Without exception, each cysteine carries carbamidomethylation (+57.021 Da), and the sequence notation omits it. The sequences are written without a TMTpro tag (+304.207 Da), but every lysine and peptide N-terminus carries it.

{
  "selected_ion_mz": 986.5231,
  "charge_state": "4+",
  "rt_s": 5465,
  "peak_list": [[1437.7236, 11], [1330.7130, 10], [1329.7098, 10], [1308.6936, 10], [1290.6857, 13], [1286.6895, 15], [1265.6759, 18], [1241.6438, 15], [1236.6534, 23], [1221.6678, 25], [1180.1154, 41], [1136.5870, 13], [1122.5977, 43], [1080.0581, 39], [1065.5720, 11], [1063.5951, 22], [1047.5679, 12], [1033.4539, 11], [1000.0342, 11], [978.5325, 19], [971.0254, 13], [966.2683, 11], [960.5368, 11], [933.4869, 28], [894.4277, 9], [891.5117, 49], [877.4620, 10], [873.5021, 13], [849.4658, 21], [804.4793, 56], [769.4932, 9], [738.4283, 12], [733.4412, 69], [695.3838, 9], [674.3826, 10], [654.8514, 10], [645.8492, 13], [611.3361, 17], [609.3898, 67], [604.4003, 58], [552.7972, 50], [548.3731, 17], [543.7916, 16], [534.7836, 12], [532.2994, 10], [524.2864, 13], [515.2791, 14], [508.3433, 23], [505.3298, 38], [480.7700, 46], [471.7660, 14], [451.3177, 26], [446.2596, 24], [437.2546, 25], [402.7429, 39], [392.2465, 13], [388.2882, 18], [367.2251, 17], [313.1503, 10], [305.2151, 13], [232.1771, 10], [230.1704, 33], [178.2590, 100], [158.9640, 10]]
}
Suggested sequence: SLVEASSSGVSVLSLCEKGDAMIM(ox)EETGK - 65%; SLVEASSSGVSVLSLCEKGDAM(ox)IMEETGK - 30%
The fragments leave the site open.
From protein: Proliferation-associated protein 2G4 (Pa2g4, P50580)
Position in protein: 34-62
Marked peaks for the leading candidate: 451.3177 is y(1)+; 508.3433 is y(2)+; 609.3898 is y(3)+; 738.4283 is y(4)+; 392.2465 is b(1)+; 505.3298 is b(2)+; 604.4003 is b(3)+; 733.4412 is b(4)+; 804.4793 is b(5)+; 891.5117 is b(6)+; 978.5325 is b(7)+; 1065.5720 is b(8)+; 1122.5977 is b(9)+; 1221.6678 is b(10)+; 1308.6936 is b(11)+; 849.4658 is y(5)-H2O+; 1063.5951 is y(7)-CH4SO+; 1265.6759 is y(9)-CH4SO+; 1437.7236 is y(11)-CH4SO+; 873.5021 is b(6)-H2O+; 960.5368 is b(7)-H2O+; 1047.5679 is b(8)-H2O+; 1290.6857 is b(11)-H2O+; 305.2151 is intact tag

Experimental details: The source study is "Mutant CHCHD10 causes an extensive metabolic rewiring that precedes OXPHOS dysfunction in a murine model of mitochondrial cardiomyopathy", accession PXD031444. The material is from Mus musculus. Peptides were produced with trypsin as the protease. Instrument and fragmentation method: Orbitrap Fusion Lumos, HCD.